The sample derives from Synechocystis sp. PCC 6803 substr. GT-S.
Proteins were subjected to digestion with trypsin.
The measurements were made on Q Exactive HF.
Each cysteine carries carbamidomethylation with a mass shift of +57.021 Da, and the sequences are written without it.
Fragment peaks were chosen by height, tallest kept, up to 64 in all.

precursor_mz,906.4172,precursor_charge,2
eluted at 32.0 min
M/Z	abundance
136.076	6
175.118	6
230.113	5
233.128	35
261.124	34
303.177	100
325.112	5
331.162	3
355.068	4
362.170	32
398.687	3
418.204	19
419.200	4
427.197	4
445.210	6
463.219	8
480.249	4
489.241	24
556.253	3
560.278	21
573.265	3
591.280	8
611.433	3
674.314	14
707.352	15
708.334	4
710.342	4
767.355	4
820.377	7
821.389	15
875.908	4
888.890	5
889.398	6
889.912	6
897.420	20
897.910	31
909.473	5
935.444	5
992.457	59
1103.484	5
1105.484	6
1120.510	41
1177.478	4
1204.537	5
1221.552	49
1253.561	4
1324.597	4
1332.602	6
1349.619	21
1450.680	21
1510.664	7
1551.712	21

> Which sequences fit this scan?
1. PYTTQTQGNNFAADQR: 99%

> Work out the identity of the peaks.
{"175.118": "y1", "303.177": "y2", "418.204": "y3", "489.241": "y4", "560.278": "y5", "707.352": "y6", "821.389": "y7", "992.457": "y9", "1120.510": "y10", "1221.552": "y11", "1349.619": "y12", "1450.680": "y13", "1551.712": "y14", "261.124": "b2", "362.170": "b3", "463.219": "b4", "591.280": "b5", "820.377": "b7", "1105.484": "b10", "1103.484": "y10-NH3", "1204.537": "y11-NH3", "1332.602": "y12-NH3", "767.355": "y14-H2O(2+)", "445.210": "b4-H2O", "573.265": "b5-H2O", "674.314": "b6-H2O", "233.128": "a2", "897.420": "precursor-H2O(2+)", "897.910": "precursor-NH3(2+)", "230.113": "int(TQ)", "331.162": "int(TTQ)", "136.076": "Imm-Y"}

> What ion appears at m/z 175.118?
m/z: 175.118 | Ion: y1 | Description: the last residue (R), charge 1+